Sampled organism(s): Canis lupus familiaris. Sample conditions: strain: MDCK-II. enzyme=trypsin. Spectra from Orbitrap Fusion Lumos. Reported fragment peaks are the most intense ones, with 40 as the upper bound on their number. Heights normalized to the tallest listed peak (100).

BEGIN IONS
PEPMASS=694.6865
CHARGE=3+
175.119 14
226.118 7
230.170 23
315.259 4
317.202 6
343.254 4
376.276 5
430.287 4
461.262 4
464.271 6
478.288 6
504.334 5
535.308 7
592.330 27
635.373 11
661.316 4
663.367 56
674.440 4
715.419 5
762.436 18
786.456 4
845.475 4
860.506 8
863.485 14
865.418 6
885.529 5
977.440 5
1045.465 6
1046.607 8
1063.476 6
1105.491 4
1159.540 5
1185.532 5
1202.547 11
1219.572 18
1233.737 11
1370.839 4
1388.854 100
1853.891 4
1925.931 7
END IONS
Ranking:
#1 [+229.1629]-SFAGAVTPQEEEEFRR	99%
Formula: C88[13C]4H141N24[15N]O30
Calculated monoisotopic mass: 2081.0381 Da
Precursor error: -0.2 ppm
Share of listed intensity explained: 55%
Cleavages seen: 10 of 15
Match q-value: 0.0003
Residues the ladder does not order: P8-E10, F14-R15
Ion assignments:
y1+: 175.119
int. PQ: 226.118
whole tag: 230.170
b1+: 317.202
y3-NH3+: 461.262
b2+: 464.271
y3+: 478.288
b3+: 535.308
b4+: 592.330
a5+: 635.373
b5+: 663.367
b6+: 762.436
b7-H2O+: 845.475
b7+: 863.485
y6+: 865.418
y7-NH3+: 977.440
y8-NH3+: 1105.491
y9-NH3+: 1202.547
y9+: 1219.572